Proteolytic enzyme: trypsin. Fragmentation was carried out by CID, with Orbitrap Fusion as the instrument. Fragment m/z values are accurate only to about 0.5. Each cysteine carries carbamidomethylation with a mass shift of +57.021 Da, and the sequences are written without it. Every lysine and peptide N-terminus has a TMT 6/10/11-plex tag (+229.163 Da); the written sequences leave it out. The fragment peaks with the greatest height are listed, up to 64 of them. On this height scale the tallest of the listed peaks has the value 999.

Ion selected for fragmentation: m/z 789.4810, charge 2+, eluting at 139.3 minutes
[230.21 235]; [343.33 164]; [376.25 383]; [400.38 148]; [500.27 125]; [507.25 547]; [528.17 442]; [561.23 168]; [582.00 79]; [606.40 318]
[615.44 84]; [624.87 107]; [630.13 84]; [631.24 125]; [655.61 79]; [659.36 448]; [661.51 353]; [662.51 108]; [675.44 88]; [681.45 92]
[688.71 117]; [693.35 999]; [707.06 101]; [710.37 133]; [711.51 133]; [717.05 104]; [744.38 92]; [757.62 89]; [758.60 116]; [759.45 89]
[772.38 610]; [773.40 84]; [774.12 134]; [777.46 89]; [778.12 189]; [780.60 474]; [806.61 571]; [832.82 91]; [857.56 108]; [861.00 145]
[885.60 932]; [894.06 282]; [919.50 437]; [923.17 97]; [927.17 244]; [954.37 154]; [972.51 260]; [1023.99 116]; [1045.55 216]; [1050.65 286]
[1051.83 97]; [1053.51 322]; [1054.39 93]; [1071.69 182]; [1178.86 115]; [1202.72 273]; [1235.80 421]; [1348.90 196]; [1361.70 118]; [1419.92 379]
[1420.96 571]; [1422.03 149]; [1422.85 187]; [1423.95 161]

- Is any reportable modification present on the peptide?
  No.

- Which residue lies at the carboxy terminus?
  The residue is lysine (K).

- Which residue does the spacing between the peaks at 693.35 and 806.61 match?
  Gap of 113.26 observed, consistent with residue mass 113.08 for leucine or isoleucine (L/I).

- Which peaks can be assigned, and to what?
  {"y1+ +K": 376.25, "y2+ +M": 507.25, "y3+ +V": 606.40, "y4+ +S": 693.35, "y5+ +I": 806.61, "y6+ +L": 919.50, "y7+ +M": 1050.65, "y8+ +Q": 1178.86, "y9+ +G": 1235.80, "b1+ +L": 343.33, "b2+ +G": 400.38, "b3+ +Q": 528.17, "b4+ +M": 659.36, "b5+ +L": 772.38, "b6+ +I": 885.60, "b7+ +S": 972.51, "b8+ +V": 1071.69, "b9+ +M": 1202.72, "y4-H2O+": 675.44, "a3+": 500.27, "a4+": 631.24, "prec-H2O++": 780.60, "b5+ isotope": 773.40, "y7+ isotope": 1051.83}

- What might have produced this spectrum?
  * LGQMLISVMK, firm

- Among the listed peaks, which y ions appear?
  y1, y2, y3, y4, y5, y6, y7, y8 and y9.